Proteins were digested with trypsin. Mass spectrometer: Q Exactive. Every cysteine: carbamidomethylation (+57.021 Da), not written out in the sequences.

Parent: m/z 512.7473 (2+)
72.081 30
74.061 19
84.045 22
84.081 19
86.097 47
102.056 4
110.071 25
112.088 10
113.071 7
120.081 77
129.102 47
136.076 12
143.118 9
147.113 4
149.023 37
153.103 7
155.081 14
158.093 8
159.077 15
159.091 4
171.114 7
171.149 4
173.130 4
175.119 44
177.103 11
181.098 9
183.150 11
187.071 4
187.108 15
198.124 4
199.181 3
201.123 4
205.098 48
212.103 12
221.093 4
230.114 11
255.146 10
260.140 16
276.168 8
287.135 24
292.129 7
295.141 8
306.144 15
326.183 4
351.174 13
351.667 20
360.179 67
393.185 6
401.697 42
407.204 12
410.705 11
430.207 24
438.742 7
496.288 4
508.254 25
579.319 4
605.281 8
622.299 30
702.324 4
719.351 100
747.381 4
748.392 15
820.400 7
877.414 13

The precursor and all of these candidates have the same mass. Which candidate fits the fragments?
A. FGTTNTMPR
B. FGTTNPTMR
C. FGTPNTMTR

Candidate C.

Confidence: confident, 99%
Peak annotations: {"imm T": 74.06, "imm R-NH3": 112.09, "imm F": 120.08, "y1-NH3": 158.09, "int GT": 159.08, "y1": 175.12, "a2": 177.10, "b2": 205.10, "int PN": 212.10, "y2": 276.17, "b3": 306.14, "y6-H2O^2": 351.17, "y6-NH3^2": 351.67, "y6^2": 360.18, "y7-H2O^2": 401.70, "y3": 407.20, "y7^2": 410.71, "y8-H2O^2": 430.21, "y4": 508.25, "y5-NH3": 605.28, "y5": 622.30, "y6-NH3": 702.32, "y6": 719.35, "y7": 820.40, "y8": 877.41}